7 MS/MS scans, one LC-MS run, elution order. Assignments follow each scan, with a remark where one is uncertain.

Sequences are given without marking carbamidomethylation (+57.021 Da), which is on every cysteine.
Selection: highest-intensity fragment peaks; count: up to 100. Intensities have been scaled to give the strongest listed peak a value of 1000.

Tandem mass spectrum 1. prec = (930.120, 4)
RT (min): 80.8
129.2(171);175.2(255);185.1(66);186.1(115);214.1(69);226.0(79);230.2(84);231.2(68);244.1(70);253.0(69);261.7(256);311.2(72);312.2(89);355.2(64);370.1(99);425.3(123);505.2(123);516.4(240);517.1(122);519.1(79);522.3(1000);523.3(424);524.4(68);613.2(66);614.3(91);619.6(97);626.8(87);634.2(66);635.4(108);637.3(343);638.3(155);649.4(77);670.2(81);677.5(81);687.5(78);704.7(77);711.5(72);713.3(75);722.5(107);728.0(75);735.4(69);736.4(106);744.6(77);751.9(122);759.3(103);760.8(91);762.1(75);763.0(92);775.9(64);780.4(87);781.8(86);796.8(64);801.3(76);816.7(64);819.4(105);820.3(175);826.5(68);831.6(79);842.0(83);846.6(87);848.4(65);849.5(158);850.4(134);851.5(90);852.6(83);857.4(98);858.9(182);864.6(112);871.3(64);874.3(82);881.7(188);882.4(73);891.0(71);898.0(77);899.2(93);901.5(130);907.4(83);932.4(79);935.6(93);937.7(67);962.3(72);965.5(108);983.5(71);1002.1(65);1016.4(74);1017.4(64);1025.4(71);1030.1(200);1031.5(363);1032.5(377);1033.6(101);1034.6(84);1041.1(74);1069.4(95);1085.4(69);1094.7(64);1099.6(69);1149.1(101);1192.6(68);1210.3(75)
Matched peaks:
175.2: y(1) +R
312.2: y(2) +H
425.3: y(3) +L
522.3: y(4) +P
261.7: y(4)++
637.3: y(5) +D
736.4: y(6) +V
850.4: y(7) +N
965.5: y(8) +D
1094.7: y(9) +E
849.5: y(15)++
935.6: y(17)++ +GD
907.4: b(9)
214.1: b(3)-H2O
760.8: b(15)-H3PO4++
523.3: y(4) M+1
638.3: y(5) M+1
851.5: y(7) M+1
Best candidate: SGSTTDDDKGS[Phospho]DKEDVMGDGSNDDDEDNVDPLHR (prob. 70%); or SGS[Phospho]TTDDDKGSDKEDVMGDGSNDDDEDNVDPLHR (prob. 10%); or S[Phospho]GSTTDDDKGSDKEDVMGDGSNDDDEDNVDPLHR (prob. 10%)
The fragments leave the site open.

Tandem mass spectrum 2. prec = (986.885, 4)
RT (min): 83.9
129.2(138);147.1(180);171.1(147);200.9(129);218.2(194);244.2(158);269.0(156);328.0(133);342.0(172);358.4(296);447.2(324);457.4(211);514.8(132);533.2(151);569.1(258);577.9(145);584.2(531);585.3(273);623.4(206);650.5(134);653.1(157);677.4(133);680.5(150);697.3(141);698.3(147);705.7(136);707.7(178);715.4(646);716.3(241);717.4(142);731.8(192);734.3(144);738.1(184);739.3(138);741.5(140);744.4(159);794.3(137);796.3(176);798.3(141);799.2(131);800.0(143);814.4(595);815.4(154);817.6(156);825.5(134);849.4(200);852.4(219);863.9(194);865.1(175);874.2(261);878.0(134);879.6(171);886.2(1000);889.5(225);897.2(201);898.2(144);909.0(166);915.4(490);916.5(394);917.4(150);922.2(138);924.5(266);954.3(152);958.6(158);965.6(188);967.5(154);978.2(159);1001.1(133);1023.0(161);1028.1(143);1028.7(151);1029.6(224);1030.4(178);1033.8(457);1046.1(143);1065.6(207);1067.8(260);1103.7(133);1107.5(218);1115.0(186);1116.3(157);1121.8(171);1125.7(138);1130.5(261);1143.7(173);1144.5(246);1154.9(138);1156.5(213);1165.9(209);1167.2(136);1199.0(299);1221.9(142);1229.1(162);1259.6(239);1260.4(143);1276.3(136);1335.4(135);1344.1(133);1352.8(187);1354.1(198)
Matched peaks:
147.1: y(1) +K
218.2: y(2) +A
447.2: y(4) +TQ
584.2: y(5) +H
715.4: y(6) +M
814.4: y(7) +V
915.4: y(8) +T
1143.7: y(10) +DL
1344.1: b(23)++
698.3: y(6)-NH3
1130.5: b(20)-H3PO4++
269.0: a(2)
585.3: y(5) M+1
716.3: y(6) M+1
815.4: y(7) M+1
Best candidate: ES[Phospho]GEHTDEESNSS[Phospho]PEHDCGLSNQDDLTVMHTQAK (prob. 25%); or ESGEHT[Phospho]DEESNSS[Phospho]PEHDCGLSNQDDLTVMHTQAK (prob. 15%); or ESGEHTDEES[Phospho]NSS[Phospho]PEHDCGLSNQDDLTVMHTQAK (prob. 15%); or ESGEHTDEESNS[Phospho]S[Phospho]PEHDCGLSNQDDLTVMHTQAK (prob. 10%)
The fragments leave the site open.

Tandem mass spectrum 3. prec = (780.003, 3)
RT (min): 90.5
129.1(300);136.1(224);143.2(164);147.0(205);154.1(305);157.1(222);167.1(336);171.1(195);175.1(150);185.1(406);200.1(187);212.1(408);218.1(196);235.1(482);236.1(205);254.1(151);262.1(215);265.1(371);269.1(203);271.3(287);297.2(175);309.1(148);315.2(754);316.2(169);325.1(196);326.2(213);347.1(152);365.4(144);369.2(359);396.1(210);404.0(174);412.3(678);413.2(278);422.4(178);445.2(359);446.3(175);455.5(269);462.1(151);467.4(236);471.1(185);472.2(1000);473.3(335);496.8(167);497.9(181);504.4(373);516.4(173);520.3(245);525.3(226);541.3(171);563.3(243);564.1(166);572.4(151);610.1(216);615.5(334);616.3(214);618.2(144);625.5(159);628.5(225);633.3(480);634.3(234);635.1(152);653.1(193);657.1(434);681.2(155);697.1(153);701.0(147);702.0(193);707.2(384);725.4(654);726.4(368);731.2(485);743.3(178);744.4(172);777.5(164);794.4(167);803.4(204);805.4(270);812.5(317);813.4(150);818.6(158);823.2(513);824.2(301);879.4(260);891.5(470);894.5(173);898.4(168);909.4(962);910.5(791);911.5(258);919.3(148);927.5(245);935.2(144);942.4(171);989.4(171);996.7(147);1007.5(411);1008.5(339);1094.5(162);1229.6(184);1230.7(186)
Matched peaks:
175.1: y(1) +R
262.1: y(2) +S
472.2: y(4) +PI
726.4: y(6) +SS[Phospho]
412.3: y(7)++ +P
910.5: y(8) +S
1007.5: y(9) +P
504.4: y(9)++
1094.5: y(10) +S
269.1: b(2) +TS[Phospho]
805.4: b(8)
919.3: b(9) +N
541.3: y(5)-H3PO4
725.4: y(7)-H3PO4
812.5: y(8)-H3PO4
909.4: y(9)-H3PO4
989.4: y(9)-H2O
171.1: b(2)-H3PO4
473.3: y(4) M+1
813.4: y(8)-H3PO4 M+1
911.5: y(8) M+1
Best candidate: TS[Phospho]PSPTGPNPNNSPSPSS[Phospho]PISR (prob. 65%); or TSPS[Phospho]PTGPNPNNSPSPSS[Phospho]PISR (prob. 20%)
The fragments leave the site open.

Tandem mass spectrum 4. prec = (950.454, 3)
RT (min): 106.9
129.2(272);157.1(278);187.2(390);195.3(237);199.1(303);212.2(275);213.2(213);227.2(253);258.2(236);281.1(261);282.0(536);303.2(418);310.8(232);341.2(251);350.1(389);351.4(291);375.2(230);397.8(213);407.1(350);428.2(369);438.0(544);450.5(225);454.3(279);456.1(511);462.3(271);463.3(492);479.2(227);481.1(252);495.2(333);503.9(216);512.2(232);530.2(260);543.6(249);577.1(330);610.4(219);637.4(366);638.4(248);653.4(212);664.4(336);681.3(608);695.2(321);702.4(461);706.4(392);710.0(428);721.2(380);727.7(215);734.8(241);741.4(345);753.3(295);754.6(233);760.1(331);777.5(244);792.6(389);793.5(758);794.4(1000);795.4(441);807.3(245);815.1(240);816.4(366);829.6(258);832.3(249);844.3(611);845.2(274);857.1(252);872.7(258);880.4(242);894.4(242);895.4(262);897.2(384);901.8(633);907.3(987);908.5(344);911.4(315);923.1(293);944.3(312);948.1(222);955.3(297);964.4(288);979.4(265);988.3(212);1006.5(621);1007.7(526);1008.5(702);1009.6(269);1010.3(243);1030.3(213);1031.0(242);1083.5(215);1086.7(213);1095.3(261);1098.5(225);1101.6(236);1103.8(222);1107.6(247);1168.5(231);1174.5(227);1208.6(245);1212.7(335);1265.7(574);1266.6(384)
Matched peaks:
375.2: y(3) +LDK
462.3: y(4) +S
577.1: y(5) +D
706.4: y(6) +E
793.5: y(7) +S
894.4: y(8) +T
1008.5: y(9) +N
1107.6: y(10) +V
1208.6: y(11) +T
1265.7: y(12) +G
282.0: b(3) +SGH
456.1: b(5) +SS
610.4: b(7) +PG
681.3: b(8) +A
794.4: b(9) +I
907.3: b(10) +I
454.3: b(10)++
1006.5: b(11) +V
503.9: b(11)++
872.7: b(19)-H3PO4++
341.2: b(8)++ or a(4)
908.5: b(10) M+1
1009.6: y(9) M+1
1266.6: y(12) M+1
Best candidate: SGHSSPGAIIVSS[Phospho]PNLGTVNTSEDSLDK (prob. 85%); or SGHSSPGAIIVS[Phospho]SPNLGTVNTSEDSLDK (prob. 15%)
The fragments leave the site open.

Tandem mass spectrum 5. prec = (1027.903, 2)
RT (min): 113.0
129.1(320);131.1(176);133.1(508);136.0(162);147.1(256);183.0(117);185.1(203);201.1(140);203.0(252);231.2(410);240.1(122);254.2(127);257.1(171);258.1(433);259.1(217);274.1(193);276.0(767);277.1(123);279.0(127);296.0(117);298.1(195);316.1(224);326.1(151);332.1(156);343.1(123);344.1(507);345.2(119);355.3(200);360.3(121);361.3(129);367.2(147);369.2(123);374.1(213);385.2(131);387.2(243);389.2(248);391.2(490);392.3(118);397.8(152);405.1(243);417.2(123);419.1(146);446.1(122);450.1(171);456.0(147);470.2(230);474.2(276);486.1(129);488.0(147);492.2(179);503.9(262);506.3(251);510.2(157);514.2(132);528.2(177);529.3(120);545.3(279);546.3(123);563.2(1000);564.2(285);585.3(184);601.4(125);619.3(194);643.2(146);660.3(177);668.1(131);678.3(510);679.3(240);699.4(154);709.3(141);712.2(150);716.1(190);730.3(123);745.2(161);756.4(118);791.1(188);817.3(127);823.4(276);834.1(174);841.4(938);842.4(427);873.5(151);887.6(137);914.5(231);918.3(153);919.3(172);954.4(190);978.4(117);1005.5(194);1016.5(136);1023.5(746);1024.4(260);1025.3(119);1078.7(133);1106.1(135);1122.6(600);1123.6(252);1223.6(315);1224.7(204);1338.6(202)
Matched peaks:
147.1: y(1) +K
276.0: y(2) +E
405.1: y(3) +E
506.3: y(4) +T
563.2: y(5) +G
678.3: y(6) +D
841.4: y(7) +Y
954.4: y(8) +I
231.2: b(2) +DD
344.1: b(3) +L
619.3: b(5) +CD
129.1: y(1)-H2O
258.1: y(2)-H2O
387.2: y(3)-H2O
660.3: y(6)-H2O
823.4: y(7)-H2O
1023.5: y(9)-H3PO4
1122.6: y(10)-H3PO4
1223.6: y(11)-H3PO4
1338.6: y(12)-H3PO4
326.1: b(3)-H2O
486.1: b(4)-H2O
716.1: b(6)-H2O
817.3: b(7)-H2O
203.0: a(2)
316.1: a(3)
136.0: immonium Y
564.2: y(5) M+1
679.3: y(6) M+1
842.4: y(7) M+1
1024.4: y(9)-H3PO4 M+1
1123.6: y(10)-H3PO4 M+1
1224.7: y(11)-H3PO4 M+1
Best candidate: DDLCDDTVS[Phospho]IYDGTEEK (prob. 85%); or DDLCDDT[Phospho]VSIYDGTEEK (prob. 15%)
The fragments leave the site open.

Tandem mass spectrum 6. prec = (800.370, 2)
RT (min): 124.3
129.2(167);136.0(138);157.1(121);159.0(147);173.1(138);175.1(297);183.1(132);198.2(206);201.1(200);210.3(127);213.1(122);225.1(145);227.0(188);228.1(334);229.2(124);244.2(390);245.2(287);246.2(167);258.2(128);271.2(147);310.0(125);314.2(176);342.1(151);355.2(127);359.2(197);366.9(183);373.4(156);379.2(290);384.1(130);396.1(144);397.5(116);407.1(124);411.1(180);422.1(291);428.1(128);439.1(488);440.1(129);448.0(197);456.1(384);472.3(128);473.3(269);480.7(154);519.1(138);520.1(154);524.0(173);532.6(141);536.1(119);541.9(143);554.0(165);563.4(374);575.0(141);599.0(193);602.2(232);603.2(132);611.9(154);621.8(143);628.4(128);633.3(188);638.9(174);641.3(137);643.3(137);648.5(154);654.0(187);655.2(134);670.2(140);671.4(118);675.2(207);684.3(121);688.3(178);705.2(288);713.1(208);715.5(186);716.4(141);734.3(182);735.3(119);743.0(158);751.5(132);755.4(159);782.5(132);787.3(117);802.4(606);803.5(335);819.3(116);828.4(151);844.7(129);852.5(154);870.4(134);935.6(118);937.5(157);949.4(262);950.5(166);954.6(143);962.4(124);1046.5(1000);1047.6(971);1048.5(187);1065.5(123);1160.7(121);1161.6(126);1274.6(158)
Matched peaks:
175.1: y(1) +R
246.2: y(2) +A
359.2: y(3) +I
473.3: y(4) +N
602.2: y(5) +E
715.5: y(6) +L
802.4: y(7) +S
949.4: y(8) +F
1046.5: y(9) +P
1160.7: y(10) +N
1274.6: y(11) +N
159.0: b(2) +TG
440.1: b(4) +S[Phospho]N
554.0: b(5) +N
228.1: b(3)-H3PO4
342.1: b(4)-H3PO4
422.1: b(4)-H2O
456.1: b(5)-H3PO4
536.1: b(5)-H2O
633.3: b(6)-H2O
787.3: b(8)-H3PO4
751.5: p-H3PO4++
803.5: y(7) M+1
950.5: y(8) M+1
Best candidate: TGS[Phospho]NNPFSLENIAR (prob. 85%); or T[Phospho]GSNNPFSLENIAR (prob. 10%)
The fragments leave the site open.

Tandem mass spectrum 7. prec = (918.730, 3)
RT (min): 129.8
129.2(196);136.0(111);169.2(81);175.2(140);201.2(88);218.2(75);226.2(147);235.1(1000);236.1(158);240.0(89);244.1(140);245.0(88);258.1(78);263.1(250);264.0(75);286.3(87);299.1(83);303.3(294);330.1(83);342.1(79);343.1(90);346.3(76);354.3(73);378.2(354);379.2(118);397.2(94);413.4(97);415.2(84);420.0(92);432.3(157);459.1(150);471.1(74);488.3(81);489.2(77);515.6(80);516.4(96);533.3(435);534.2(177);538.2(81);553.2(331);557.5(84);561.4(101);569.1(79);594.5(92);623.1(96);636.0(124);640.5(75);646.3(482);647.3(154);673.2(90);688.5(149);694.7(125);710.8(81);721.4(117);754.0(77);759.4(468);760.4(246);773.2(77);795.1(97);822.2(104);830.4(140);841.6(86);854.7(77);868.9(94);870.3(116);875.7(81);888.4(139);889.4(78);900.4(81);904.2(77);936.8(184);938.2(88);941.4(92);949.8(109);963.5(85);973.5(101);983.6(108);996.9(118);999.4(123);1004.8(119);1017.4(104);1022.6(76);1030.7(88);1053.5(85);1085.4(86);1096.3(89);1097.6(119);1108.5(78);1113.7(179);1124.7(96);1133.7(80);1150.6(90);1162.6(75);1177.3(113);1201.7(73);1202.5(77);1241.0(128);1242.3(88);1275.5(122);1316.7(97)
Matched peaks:
175.2: y(1) +R
303.3: y(2) +Q
432.3: y(3) +E
533.3: y(4) +T
646.3: y(5) +L
759.4: y(6) +L
888.4: y(7) +E
1017.4: y(8) +E
263.1: b(2) +DF
378.2: b(3) +D
557.5: b(9)++
415.2: y(3)-NH3
1201.7: y(10)-H3PO4
235.1: a(2)
379.2: b(3) M+1
534.2: y(4) M+1
647.3: y(5) M+1
760.4: y(6) M+1
889.4: y(7) M+1
Best candidate: DFDFDKPM[Oxidation]TLNDS[Phospho]DEELLTEQR (prob. 85%); or DFDFDKPM[Oxidation]T[Phospho]LNDSDEELLTEQR (prob. 10%)
The fragments leave the site open.

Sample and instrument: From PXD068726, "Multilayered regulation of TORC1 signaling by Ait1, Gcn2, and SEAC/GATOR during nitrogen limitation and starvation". Species: Saccharomyces cerevisiae. The protein sample was treated with trypsin for digestion. MS used: Orbitrap Fusion Lumos. Expect fragment mass errors of up to 0.5 m/z.